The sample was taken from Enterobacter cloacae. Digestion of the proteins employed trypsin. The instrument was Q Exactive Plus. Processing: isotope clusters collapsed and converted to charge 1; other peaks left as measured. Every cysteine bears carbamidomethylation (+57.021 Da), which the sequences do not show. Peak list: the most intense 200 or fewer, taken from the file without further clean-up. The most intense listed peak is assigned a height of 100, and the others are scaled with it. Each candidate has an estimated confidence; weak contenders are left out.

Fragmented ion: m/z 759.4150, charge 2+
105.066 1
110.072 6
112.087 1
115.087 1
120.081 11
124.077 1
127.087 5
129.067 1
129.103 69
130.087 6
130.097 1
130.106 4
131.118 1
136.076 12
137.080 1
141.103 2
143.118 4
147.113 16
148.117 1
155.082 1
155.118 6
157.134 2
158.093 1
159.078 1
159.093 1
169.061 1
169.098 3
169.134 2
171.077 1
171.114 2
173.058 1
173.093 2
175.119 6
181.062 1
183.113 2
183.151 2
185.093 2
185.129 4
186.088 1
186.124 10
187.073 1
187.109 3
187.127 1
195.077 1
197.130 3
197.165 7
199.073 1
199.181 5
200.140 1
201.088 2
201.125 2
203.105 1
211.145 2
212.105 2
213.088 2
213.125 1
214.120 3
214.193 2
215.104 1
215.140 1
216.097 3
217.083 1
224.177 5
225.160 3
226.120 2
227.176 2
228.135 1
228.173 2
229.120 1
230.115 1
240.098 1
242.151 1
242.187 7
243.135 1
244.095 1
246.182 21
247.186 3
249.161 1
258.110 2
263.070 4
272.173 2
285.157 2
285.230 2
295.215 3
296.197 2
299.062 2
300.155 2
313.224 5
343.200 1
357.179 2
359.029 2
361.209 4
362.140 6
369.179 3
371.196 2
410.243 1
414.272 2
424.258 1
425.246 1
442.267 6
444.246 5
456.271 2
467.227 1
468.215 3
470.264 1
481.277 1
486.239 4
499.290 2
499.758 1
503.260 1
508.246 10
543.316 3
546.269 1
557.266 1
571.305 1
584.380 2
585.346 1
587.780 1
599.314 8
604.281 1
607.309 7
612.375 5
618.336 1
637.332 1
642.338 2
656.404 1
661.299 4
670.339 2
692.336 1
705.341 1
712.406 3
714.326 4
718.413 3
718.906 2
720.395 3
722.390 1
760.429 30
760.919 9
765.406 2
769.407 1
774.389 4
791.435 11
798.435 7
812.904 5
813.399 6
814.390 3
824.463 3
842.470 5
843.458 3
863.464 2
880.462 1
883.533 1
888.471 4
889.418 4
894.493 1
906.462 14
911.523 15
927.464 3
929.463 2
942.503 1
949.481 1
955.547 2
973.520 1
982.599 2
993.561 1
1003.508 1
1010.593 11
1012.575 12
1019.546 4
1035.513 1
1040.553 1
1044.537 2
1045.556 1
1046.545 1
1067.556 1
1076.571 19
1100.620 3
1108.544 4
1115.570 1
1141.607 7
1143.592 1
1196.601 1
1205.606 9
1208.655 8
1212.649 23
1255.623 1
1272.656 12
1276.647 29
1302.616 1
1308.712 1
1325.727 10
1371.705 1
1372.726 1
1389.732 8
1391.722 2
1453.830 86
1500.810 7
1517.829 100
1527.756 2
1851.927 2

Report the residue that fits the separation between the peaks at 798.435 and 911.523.
That is a gap of 113.088, so it matches leucine or isoleucine (L/I) (residue mass 113.084).

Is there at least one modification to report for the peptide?
Yes, report oxidation on M11.

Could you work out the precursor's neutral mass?
1516.815 Da, which is the difference m/z − 1.00728 multiplied by 2.

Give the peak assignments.
y1 147.11
y2 246.18
y3 361.21
y4 508.25
y5 607.31
y6 720.40
y7 791.44
y8 906.46
y9 1019.55
y10 1076.57
y11 1205.61
y12 1276.65
y13 1389.73
b2 242.19
b3 313.22
b4 442.27
b5 499.29
b6 612.38
b8 798.44
b9 911.52
b10 1010.59
b12 1272.66
y1-H2O 129.10
y1-NH3 130.09
y2-H2O 228.17
y3-H2O 343.20
y4-CH4SO 444.25
y5-CH4SO 543.32
y6-CH4SO 656.40
y8-CH4SO 842.47
y9-CH4SO 955.55
y10-CH4SO 1012.58
y11-CH4SO 1141.61
y12-CH4SO 1212.65
y13-CH4SO 1325.73
b2-H2O 224.18
b2-NH3 225.16
b3-H2O 295.22
b3-NH3 296.20
b4-H2O 424.26
b5-H2O 481.28
b9-NH3 894.49
b10-NH3 993.56
b12-CH4SO 1208.66
b12-NH3 1255.62
a2 214.19
a3 285.23
a4 414.27
a6 584.38
a10 982.60
prec 1517.83
internal AEG-H2O 240.10
internal AEG 258.11
internal EGL 300.16
internal GLDA 357.18
internal VM[Oxidation]D 362.14
internal LAEG 371.20
y1-H2O isotope 130.11
y1 isotope 148.12
y2 isotope 247.19

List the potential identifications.
KLAEGLDALVM[Oxidation]DVK (near certain, 99%)

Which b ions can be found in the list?
b2, b3, b4, b5, b6, b8, b9, b10 and b12.

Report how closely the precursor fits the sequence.
Since the calculated m/z is 759.4158, the error works out to -1.1 ppm.